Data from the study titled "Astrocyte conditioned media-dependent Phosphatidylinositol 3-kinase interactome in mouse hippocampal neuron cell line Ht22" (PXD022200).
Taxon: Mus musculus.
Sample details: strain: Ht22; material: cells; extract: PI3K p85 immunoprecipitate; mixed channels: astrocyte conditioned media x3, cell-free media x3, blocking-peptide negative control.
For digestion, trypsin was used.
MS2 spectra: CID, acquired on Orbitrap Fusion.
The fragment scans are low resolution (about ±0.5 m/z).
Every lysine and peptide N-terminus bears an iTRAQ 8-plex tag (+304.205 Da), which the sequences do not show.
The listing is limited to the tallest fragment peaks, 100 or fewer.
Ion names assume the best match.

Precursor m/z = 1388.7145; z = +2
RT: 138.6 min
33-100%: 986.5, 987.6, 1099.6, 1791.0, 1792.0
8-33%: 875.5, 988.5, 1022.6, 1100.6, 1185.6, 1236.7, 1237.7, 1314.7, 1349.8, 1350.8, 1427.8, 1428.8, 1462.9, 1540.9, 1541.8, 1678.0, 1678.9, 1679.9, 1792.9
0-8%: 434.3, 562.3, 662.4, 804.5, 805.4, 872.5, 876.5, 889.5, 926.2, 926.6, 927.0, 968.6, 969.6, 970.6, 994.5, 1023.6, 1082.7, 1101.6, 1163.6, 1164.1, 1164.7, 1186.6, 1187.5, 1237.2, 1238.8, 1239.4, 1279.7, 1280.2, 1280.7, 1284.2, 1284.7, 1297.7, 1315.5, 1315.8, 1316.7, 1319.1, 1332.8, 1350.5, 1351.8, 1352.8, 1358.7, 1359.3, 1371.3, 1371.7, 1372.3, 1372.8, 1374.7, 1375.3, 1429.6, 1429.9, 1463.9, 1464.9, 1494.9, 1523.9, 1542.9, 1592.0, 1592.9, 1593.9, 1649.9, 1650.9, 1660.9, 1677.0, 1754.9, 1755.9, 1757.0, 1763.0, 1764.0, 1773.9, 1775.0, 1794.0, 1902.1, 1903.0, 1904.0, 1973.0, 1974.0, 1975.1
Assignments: [(889.5, "y7"), (986.5, "y8 +P"), (1099.6, "y9 +L"), (1236.7, "y10 +H"), (1349.8, "y11 +L"), (1462.9, "y12 +I"), (1592.0, "y13 +E"), (1754.9, "y14 +Y"), (1902.1, "y15 +F"), (1973.0, "y16 +A"), (434.3, "b1 +E"), (562.3, "b2 +Q"), (804.5, "b4 +QN"), (875.5, "b5 +A"), (1022.6, "b6 +F"), (1185.6, "b7 +Y"), (1314.7, "b8 +E"), (1427.8, "b9 +I"), (1540.9, "b10 +L"), (1678.0, "b11 +H"), (1791.0, "b12 +L"), (872.5, "y7-17"), (968.6, "y8-18"), (969.6, "y8-17"), (1082.7, "y9-17"), (1332.8, "y11-17"), (1297.7, "b8-17"), (1523.9, "b10-17"), (1660.9, "b11-17"), (1773.9, "b12-17"), (994.5, "a6"), (1649.9, "a11"), (1763.0, "a12"), (876.5, "b5 isotope"), (970.6, "y8-17 isotope"), (987.6, "y8 isotope"), (1023.6, "b6 isotope"), (1100.6, "y9 isotope"), (1186.6, "b7 isotope"), (1315.5, "b8 isotope"), (1428.8, "b9 isotope"), (1463.9, "y12 isotope"), (1541.8, "b10 isotope"), (1592.9, "y13 isotope"), (1678.9, "b11 isotope"), (1775.0, "b12-17 isotope"), (1792.0, "b12 isotope"), (1903.0, "y15 isotope")]
Match: EQQNAFYEILHLPNLTEEQR
Posterior probability: 99%
Also possible: -
Monoisotopic mass: 2775.4135 Da
Precursor mass error: +0.4 ppm
Explained intensity: 73%
Bonds covered: 12 of 19
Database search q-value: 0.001
Species: Staphylococcus aureus
Neutral mass: 2775.414 Da
Order taken from the database: Q3-N4, N14-R20